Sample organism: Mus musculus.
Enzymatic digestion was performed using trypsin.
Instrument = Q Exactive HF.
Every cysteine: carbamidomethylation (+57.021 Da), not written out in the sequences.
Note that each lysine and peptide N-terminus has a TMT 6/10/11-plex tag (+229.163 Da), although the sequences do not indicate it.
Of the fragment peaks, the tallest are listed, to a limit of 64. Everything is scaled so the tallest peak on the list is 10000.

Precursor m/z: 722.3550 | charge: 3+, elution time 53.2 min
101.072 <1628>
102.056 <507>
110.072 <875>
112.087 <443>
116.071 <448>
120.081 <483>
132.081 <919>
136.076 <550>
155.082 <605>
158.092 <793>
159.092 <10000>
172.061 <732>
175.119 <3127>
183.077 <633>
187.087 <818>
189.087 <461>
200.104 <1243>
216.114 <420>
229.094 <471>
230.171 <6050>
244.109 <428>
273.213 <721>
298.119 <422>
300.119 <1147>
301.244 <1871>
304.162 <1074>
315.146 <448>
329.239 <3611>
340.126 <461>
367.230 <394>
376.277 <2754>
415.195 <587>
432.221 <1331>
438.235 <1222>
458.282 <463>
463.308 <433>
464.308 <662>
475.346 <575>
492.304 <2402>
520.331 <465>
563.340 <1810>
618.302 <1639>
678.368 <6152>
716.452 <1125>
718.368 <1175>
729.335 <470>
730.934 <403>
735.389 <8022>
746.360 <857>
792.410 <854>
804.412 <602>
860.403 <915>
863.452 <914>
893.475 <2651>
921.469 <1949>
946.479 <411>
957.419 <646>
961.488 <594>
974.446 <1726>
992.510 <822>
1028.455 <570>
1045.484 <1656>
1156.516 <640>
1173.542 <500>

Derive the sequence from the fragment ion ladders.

The precursor m/z of 722.3550 at charge 3+ translates to a neutral mass of 2164.043 Da.

Series: y; read from: C-terminus; start: water plus a proton (19.018):
y1 175.119: +156.101 = R
y2 304.162: +129.043 = E
y3 432.221: +128.059 = Q
y4 618.302: +186.081 = W
y5 746.360: +128.058 = Q
y6 860.403: +114.043 = N
y7 974.446: +114.043 = N
y8 1045.484: +71.038 = A
y9 1173.542: +128.058 = Q
The last y ion falls 991.51 short of MH+, which corresponds to residues not identified by this step

b series, N-terminal residue first, counted from a proton (1.007):
b1 329.239: +328.232 = V with the terminal +229.16
b2 492.304: +163.065 = Y
b3 563.340: +71.036 = A
b4 678.368: +115.028 = D
b5 735.389: +57.021 = G
b6 921.469: +186.080 = W
b7 992.510: +71.041 = A

Sequence matched: VYADGWAQANNQWQER (theoretical mass 2164.029 Da).

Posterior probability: 0.99
Assigned peaks: 101.072 immonium Q, 102.056 immonium E, 112.087 immonium R-17, 136.076 immonium Y, 158.092 y1-17, 159.092 immonium W, 175.119 y1, 200.104 AQ internal, 216.114 GW-28 internal, 229.094 NN internal, 230.171 tag ion, 244.109 GW internal, 301.244 a1, 304.162 y2, 315.146 QW internal, 329.239 b1, 415.195 y3-17, 432.221 y3, 464.308 a2, 492.304 b2, 563.340 b3, 618.302 y4, 678.368 b4, 729.335 y5-17, 735.389 b5, 746.360 y5, 860.403 y6, 893.475 a6, 921.469 b6, 957.419 y7-17, 974.446 y7, 992.510 b7, 1028.455 y8-17, 1045.484 y8, 1156.516 y9-17, 1173.542 y9